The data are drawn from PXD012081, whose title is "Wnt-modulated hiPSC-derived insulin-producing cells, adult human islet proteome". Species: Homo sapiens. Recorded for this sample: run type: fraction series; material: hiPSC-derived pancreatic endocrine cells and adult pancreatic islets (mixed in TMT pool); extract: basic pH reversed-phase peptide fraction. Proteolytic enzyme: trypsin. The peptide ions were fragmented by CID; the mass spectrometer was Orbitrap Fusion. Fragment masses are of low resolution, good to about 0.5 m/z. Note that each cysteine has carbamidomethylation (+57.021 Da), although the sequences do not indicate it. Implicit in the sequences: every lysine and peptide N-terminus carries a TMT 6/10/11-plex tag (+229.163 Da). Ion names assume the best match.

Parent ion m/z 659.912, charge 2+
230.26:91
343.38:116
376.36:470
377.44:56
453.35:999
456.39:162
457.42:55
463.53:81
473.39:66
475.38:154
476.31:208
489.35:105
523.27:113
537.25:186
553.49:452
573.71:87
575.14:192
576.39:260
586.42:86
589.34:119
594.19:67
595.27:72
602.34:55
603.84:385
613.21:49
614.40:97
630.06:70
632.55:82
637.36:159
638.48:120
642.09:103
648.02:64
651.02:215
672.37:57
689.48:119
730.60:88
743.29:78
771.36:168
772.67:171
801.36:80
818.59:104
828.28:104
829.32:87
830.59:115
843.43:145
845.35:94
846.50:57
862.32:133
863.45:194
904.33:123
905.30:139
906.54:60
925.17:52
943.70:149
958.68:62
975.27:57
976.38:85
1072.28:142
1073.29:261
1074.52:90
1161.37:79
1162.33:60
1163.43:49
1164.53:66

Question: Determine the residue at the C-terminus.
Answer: K, lysine.

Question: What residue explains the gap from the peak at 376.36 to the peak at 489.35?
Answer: The difference is 112.99, which corresponds to leucine or isoleucine (L/I), residue mass 113.08.

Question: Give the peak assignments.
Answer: y1 376.36; y2 489.35; y5 730.60; y7 958.68; b2 476.31; b3 589.34; b6 830.59; b7 943.70; a5 689.48; prec-H2O 2+ 651.02; y1 M+1 377.44

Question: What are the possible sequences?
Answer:
1. MDLAGLLK (confidence 98%)

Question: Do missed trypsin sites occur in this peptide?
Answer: None.

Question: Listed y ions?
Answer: y1, y2, y5 and y7.